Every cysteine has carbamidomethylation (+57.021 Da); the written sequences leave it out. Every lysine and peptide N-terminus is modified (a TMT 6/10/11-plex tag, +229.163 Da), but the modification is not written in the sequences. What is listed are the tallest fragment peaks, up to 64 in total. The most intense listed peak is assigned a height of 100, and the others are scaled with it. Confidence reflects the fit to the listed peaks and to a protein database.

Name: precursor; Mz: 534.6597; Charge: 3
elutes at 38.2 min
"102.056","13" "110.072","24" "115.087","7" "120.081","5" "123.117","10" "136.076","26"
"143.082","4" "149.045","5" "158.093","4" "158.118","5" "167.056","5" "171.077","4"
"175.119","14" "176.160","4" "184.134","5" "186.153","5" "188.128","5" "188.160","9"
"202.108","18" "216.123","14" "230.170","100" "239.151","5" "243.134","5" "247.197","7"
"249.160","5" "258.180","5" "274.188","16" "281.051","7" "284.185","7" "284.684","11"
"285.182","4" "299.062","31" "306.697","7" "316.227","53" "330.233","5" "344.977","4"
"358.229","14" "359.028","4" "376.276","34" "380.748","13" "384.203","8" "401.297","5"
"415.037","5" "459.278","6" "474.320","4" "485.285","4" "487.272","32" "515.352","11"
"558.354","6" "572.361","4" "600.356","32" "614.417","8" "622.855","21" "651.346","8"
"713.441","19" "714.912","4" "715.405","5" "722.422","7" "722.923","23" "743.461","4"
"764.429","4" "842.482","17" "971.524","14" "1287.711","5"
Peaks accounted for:
E immonium	102.06
cleaved tag	230.17
y2-17^2	258.18
y3^2	316.23
a1	330.23
b1	358.23
y1	376.28
y4^2	380.75
a2	459.28
b2	487.27
y2-17	515.35
y7^2	558.35
a3	572.36
b3	600.36
y3-17	614.42
b4	713.44
y4-17	743.46
b5	842.48
b6	971.52
Putative peptide: QELLEEVRK [very strong]
PTMs: only the fixed ones | Calculated mass: 1600.9554 Da | Backbone bonds with an ion: 7 of 8 | From protein: Vasodilator-stimulated phosphoprotein (Vasp, P70460) | Residues: 344-352 | Species: Mus musculus | Observed mass: 1600.957 Da | Stretches of unproven order: V7-R8

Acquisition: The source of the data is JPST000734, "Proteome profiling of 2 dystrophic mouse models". Sampled organism(s): Mus musculus. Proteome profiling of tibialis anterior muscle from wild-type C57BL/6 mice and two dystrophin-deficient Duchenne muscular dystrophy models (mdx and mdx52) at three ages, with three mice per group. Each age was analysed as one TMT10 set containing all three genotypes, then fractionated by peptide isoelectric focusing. Digestion protease: trypsin. The spectra come from Q Exactive, and fragmentation was by HCD.